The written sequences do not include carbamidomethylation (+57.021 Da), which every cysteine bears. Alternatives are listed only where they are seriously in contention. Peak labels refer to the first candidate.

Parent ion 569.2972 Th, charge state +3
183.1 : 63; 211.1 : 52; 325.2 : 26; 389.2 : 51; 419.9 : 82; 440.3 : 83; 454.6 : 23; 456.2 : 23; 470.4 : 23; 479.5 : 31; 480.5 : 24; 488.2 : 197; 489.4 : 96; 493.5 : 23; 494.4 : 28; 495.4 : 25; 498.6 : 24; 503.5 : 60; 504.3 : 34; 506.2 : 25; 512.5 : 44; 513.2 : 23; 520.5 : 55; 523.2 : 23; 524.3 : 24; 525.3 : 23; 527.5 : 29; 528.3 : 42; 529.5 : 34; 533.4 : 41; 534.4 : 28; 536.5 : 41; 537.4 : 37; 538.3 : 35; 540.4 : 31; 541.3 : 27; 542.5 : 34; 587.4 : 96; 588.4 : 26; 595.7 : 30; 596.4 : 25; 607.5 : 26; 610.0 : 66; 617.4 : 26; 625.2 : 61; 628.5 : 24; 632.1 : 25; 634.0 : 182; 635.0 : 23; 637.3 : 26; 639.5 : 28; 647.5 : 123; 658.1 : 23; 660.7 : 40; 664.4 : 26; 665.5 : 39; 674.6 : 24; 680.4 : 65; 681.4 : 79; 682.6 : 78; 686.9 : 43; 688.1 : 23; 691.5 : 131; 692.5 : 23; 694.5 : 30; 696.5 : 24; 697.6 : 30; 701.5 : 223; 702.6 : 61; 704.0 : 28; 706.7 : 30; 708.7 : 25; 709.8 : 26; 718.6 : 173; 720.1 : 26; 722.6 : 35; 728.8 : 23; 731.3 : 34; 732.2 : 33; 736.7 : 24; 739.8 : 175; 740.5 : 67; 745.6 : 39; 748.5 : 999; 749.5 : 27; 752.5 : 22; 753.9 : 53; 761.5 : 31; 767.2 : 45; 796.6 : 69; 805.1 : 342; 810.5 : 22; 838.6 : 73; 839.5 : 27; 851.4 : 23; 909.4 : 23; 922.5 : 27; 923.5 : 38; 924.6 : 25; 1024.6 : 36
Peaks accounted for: y3 389.2, y4 488.2, y5 587.4, y6 701.5, y7 838.6, y7²⁺ 419.9, y8 1024.6, y10²⁺ 634.0, y11²⁺ 691.5, y12²⁺ 748.5, y13²⁺ 805.1, b2 211.1, b3 325.2, b4 440.3, y12-H2O²⁺ or y12-NH3²⁺ 739.8, y5+i 588.4, y6+i 702.6, y7+i 839.5
Top candidate: PLNDNQWHNVVITR
Chance of being right: 0.99
Modifications: none | Elemental formula: C75H116N24O22 | Matched intensity: 48% | Backbone bonds with an ion: 10 of 13 | Observed mass: 1704.870 Da

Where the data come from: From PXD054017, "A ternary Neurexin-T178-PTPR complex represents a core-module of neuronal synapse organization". Organisms in this study: Mus musculus and Rattus norvegicus. The sample: material: brain membrane fraction; treatment: affinity purification with anti-NRX1-3; method: Orbitrap Elite, CID top10. Protease for the digest: trypsin. Fragmentation method: CID. Fragment tolerance: 0.5 m/z.